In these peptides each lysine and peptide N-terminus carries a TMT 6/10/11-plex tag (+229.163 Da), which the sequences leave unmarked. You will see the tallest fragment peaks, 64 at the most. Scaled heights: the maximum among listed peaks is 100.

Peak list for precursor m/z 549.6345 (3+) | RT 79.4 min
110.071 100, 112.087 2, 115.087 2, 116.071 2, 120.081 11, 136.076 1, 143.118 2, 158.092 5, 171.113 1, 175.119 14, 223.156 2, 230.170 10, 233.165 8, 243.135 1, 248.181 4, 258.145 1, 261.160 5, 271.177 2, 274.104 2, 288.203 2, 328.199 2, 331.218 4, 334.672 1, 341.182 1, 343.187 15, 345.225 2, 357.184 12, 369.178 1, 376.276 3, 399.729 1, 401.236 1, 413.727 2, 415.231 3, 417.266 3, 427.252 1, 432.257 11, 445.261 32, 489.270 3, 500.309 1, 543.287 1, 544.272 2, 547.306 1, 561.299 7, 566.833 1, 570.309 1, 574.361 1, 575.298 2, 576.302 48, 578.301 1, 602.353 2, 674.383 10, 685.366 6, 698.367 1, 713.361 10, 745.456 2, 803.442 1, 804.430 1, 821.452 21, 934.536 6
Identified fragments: 175.119 is y1, 288.203 is y2, 345.225 is y3, 432.257 is y4, 561.299 is y5, 674.383 is y6, 821.452 is y7, 934.536 is y8, 331.218 is b1, 445.261 is b2, 576.302 is b3, 713.361 is b4, 357.184 is b4++, 413.727 is b5++, 158.092 is y1-NH3, 271.177 is y2-NH3, 328.199 is y3-NH3, 415.231 is y4-NH3, 543.287 is y5-H2O, 544.272 is y5-NH3, 803.442 is y7-H2O, 804.430 is y7-NH3, 427.252 is b2-H2O, 417.266 is a2, 685.366 is a4, 143.118 is GL-CO internal, 171.113 is GL internal, 233.165 is IF-CO internal, 243.135 is IE internal, 258.145 is SGL internal, 261.160 is IF internal, 274.104 is ESG internal, 110.071 is immonium H, 112.087 is immonium R-NH3, 120.081 is immonium F, 230.170 is tag ion
Sequences that fit:
  TNMHIFIESGLR | confident
PTMs: only the fixed ones
Theoretical neutral mass: 1645.8813 Da
Precursor error: +0.2 ppm
Bonds covered: 11 of 11
Species: Homo sapiens
Observed mass: 1645.882 Da
Stretches of unproven order: none

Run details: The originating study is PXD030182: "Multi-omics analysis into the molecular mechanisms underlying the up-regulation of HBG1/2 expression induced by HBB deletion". organism=Homo sapiens. Recorded for this sample: strain: HUDEP2; material: cells; mixed conditions: wild type and HBB knockout. Proteolytic enzyme: trypsin. Mass spectrometer LTQ Orbitrap, fragmentation HCD.